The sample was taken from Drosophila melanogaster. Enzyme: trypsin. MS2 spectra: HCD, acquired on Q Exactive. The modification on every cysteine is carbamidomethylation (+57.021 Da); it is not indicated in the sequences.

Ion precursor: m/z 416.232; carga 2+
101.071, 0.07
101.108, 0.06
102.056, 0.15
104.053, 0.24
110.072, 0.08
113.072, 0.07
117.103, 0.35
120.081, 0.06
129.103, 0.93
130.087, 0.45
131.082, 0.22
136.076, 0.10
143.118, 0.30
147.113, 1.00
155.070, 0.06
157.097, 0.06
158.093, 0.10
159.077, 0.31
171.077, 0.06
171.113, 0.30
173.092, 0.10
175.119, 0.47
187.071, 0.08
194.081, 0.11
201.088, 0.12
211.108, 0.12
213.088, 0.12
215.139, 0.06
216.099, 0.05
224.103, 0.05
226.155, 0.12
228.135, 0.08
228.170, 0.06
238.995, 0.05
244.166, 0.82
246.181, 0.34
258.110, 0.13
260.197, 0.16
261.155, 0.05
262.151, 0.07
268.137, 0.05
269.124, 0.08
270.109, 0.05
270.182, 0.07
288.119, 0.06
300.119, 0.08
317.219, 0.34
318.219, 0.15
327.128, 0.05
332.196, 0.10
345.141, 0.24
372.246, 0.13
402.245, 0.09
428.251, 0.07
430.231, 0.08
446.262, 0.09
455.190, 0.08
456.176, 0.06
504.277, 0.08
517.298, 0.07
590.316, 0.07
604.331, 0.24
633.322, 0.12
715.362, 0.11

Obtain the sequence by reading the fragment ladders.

The precursor's neutral mass is 830.449 Da, given m/z 416.232 and charge 2+.

Here is the y series, read from the C-terminus and starting from water plus a proton (19.018):
y1 147.113: +128.095 = K
y2 260.197: +113.084 = L/I
y3 317.219: +57.022 = G
y4 446.262: +129.043 = E
y5 517.298: +71.036 = A
y6 604.331: +87.033 = S
Step from the last y ion to MH+: 227.13 = a gap consistent with A + R, or L/I + N, or Q + V

Sequence with mass gaps: {227.13}SAEGLK. Each L may be isoleucine.

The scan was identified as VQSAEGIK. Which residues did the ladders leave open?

227.13 = VQ (calculated 227.127)
Total: 830.450 Da calculated, 830.449 Da from the precursor.

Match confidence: 99%
Ions assigned:
imm. Q 101.07
imm. K 101.11
imm. E 102.06
y_1-H2O 129.10
y_1-NH3 130.09
y_1 147.11
b_2-NH3 211.11
b_2 228.14
int. AEG 258.11
y_2 260.20
int. SAE-H2O 270.11
int. SAE 288.12
y_3 317.22
int. SAEG 345.14
y_4-H2O 428.25
y_4 446.26
y_5 517.30
y_6 604.33
y_7-NH3 715.36